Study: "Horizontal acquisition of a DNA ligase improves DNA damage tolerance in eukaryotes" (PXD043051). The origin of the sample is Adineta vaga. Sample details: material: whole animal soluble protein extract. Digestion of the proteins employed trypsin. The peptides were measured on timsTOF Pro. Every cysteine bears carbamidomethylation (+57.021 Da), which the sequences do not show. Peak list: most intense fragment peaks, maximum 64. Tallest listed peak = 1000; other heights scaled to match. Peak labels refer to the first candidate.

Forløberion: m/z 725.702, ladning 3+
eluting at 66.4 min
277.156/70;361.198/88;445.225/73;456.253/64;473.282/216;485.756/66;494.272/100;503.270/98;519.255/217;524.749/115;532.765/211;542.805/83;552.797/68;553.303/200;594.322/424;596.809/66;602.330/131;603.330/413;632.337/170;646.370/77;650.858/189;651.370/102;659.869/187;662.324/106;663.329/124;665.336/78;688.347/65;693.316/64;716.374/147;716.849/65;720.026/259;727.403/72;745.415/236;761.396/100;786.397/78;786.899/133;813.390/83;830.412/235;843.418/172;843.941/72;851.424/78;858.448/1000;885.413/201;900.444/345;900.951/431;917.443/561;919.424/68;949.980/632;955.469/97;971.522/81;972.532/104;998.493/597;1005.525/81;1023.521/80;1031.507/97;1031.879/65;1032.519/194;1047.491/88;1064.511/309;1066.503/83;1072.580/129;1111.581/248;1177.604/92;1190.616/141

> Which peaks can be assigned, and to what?
473.282 y4; 602.330 y5; 716.374 y6; 830.412 y7; 917.443 y8; 1064.511 y9; 532.765 y9^2+; 1177.604 y10; 1031.507 y17^2+; 885.413 b7; 998.493 b8; 1111.581 b9; 456.253 y4-17; 813.390 y7-17; 1047.491 y9-17; 720.026 parent-17^3+

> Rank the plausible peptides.
IELNHDYILFSNNEQGLR, 0.99

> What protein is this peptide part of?
Uncharacterized protein (BJG266_LOCUS11993, A0A814BJK1, Adineta steineri), residues 1725 to 1742; the same sequence is also encoded elsewhere (other genes: 3).

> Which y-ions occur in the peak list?
y4, y5, y6, y7, y8, y9, y10 and y17.

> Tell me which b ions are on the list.
b7, b8 and b9.

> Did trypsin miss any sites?
None present.